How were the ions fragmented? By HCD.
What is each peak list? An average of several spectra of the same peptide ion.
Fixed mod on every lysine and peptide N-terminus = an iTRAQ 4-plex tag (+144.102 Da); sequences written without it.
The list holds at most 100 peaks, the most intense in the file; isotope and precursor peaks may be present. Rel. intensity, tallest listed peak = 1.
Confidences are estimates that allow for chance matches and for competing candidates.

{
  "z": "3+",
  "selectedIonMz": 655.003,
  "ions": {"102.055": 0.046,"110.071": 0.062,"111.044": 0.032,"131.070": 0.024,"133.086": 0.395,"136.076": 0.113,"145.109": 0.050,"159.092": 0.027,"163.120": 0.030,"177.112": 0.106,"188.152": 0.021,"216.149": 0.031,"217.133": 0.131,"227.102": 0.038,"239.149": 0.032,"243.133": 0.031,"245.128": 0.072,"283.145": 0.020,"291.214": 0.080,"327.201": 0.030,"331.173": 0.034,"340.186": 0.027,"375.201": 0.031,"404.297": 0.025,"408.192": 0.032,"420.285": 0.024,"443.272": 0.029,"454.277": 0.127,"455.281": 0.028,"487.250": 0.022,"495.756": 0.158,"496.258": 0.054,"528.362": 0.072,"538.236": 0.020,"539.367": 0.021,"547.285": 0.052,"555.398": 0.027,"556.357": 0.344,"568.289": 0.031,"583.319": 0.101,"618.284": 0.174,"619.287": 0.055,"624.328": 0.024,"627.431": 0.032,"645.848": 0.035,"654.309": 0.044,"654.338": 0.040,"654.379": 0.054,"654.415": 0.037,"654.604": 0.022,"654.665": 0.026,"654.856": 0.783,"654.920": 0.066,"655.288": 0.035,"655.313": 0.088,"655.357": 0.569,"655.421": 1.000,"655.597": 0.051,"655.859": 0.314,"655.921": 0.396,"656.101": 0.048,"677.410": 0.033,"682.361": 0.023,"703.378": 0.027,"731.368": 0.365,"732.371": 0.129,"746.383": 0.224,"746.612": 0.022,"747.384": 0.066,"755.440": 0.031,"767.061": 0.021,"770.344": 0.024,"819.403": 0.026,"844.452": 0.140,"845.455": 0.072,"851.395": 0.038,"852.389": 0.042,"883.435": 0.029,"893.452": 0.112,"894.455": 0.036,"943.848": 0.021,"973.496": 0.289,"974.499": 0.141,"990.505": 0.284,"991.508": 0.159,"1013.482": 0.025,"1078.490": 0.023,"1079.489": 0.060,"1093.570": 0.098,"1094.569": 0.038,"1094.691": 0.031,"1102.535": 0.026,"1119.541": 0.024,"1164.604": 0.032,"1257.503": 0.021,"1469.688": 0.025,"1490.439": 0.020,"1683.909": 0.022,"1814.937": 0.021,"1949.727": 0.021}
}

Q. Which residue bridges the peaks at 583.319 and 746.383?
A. The gap amounts to 163.064; the matching residue is tyrosine (Y) at residue mass 163.063.

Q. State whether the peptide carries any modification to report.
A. No, there is none to report.

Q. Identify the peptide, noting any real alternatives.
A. QDTEIIEPFYEYK, 0.99

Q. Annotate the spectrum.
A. 102.055 = immonium E; 136.076 = immonium Y; 145.109 = tag ion; 217.133 = int PF-CO; 227.102 = int EP; 243.133 = int EI; 245.128 = int PF; 291.214 = y1; 340.186 = int IEP; 408.192 = int PFY; 454.277 = y2; 455.281 = y2+i; 487.250 = int IEPF; 495.756 = y6^2; 496.258 = y6^2+i; 583.319 = y3; 618.284 = b4; 619.287 = b4+i; 703.378 = a5; 731.368 = b5; 732.371 = b5+i; 746.383 = y4; 747.384 = y4+i; 844.452 = b6; 845.455 = b6+i; 893.452 = y5; 894.455 = y5+i; 973.496 = b7; 974.499 = b7+i; 990.505 = y6; 991.508 = y6+i; 1119.541 = y7